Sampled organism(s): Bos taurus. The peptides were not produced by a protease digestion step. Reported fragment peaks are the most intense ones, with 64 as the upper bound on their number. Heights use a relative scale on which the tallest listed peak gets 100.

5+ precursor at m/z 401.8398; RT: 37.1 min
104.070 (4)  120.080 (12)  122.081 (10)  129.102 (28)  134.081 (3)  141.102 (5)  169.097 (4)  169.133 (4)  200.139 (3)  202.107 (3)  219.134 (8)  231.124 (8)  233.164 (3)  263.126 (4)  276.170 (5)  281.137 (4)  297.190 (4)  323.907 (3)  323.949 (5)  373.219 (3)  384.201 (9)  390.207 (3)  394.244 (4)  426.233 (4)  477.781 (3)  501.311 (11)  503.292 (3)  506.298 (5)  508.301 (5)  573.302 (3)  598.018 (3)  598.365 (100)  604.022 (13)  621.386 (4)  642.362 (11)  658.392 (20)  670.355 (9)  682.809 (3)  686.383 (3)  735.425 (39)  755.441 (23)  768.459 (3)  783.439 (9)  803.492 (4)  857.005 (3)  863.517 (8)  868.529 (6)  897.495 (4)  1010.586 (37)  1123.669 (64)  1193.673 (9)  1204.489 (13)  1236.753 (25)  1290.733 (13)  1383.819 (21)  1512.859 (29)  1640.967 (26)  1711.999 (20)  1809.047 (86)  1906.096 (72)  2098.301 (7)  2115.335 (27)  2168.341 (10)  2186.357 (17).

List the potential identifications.
1. VPPAKEFLLFKHPKRTP (almost certain, 99%)

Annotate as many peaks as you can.
mz,ion
120.080,imm. F
141.102,internal-PA-CO
169.097,internal-PA
169.133,a2+
200.139,internal-AK
276.170,b3-H2O+
297.190,internal-PAK
373.219,y3+
394.244,internal-PPAK
426.233,internal-PAKE
501.311,y4+
573.302,internal-PAKEF
598.365,y5+
670.355,internal-PPAKEF
686.383,internal-PAKEFL
735.425,y6+
863.517,y7+
1010.586,y8+
1123.669,y9+
1236.753,y10+
1383.819,y11+
1512.859,y12+
1640.967,y13+
1711.999,y14+
1809.047,y15+
1906.096,y16+